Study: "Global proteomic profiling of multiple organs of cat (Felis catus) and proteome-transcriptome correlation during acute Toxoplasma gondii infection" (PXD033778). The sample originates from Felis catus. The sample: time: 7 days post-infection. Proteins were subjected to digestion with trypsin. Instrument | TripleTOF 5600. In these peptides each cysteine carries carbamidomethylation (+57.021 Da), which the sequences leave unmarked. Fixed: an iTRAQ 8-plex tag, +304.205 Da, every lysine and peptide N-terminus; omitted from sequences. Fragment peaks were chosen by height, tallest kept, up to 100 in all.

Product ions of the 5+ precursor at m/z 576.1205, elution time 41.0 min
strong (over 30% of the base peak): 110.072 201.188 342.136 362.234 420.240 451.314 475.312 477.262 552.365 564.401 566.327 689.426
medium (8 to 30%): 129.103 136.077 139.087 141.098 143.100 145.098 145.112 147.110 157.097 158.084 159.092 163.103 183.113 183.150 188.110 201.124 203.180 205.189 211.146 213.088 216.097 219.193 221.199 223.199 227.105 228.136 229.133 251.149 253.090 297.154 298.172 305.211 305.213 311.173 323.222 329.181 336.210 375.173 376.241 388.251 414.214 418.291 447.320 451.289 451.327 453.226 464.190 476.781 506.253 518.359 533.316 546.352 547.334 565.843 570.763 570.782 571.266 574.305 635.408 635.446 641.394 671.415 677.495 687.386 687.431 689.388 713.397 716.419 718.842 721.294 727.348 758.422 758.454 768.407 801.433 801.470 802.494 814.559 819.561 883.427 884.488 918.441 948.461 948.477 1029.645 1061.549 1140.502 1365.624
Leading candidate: DGPLNM(ox)ILDDGGDLTNLIHTK
How sure: probable, 90%
Not ruled out: n/a
PTMs: oxidation on M6
Elemental formula: C110[13C]14H206N32[15N]2O41S
Error: +15.6 ppm
Intensity explained: 31%
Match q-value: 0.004
Protein match: S-adenosyl-L-homocysteine hydrolase NAD binding domain-containing protein (AHCY, A0ABI7Z0G6)
Order not shown by the fragments: L8-L14, N16-L17
Peak labels: 451.314 y1; 552.365 y2; 689.426 y3; 802.494 y4; 1029.645 y6; 565.843 y7^2; 768.407 y18^3; 420.240 b1; 477.262 b2; 574.305 b3; 687.386 b4; 801.433 b5; 948.477 b6; 1061.549 b7; 671.415 y3-H2O; 336.210 y3-H2O^2; 329.181 LTN internal; 110.072 imm. H; 305.211 intact tag